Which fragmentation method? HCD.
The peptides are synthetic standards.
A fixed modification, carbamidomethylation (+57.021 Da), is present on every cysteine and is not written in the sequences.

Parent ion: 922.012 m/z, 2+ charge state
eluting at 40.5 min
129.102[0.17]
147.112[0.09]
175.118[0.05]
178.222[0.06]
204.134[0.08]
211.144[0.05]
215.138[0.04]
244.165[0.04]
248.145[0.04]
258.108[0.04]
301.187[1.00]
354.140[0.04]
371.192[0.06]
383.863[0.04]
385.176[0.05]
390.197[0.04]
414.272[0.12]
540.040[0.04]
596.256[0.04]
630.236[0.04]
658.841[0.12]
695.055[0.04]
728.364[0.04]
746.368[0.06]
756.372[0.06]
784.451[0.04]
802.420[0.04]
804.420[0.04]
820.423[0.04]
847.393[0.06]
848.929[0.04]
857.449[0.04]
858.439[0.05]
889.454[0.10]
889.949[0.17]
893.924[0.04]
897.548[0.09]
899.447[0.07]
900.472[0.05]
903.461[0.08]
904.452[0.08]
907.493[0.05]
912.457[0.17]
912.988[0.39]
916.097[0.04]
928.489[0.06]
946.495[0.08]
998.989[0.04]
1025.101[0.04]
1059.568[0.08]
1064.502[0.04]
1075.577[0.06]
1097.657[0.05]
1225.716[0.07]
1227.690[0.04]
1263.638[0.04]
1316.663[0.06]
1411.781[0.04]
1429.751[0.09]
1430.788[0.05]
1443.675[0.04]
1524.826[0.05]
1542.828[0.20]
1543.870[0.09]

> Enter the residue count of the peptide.
Number of residues: 17.

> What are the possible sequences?
ESVSSKQTVIQELLPGK
Confidence: 0.99
Alternatives: none found

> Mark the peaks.
y1-18 at 129.10 | y1 at 147.11 | y2 at 204.13 | internal-LP at 211.14 | internal-QE at 258.11 | y3 at 301.19 | internal-IQE at 371.19 | b4-18 at 385.18 | y4 at 414.27 | b12^2+ at 658.84 | b7-18 at 728.36 | b7 at 746.37 | y7 at 784.45 | y8 at 897.55 | b9 at 946.50 | b10 at 1059.57 | y10 at 1097.66 | y11 at 1225.72 | b12 at 1316.66 | b13 at 1429.75 | b14-18 at 1524.83 | b14 at 1542.83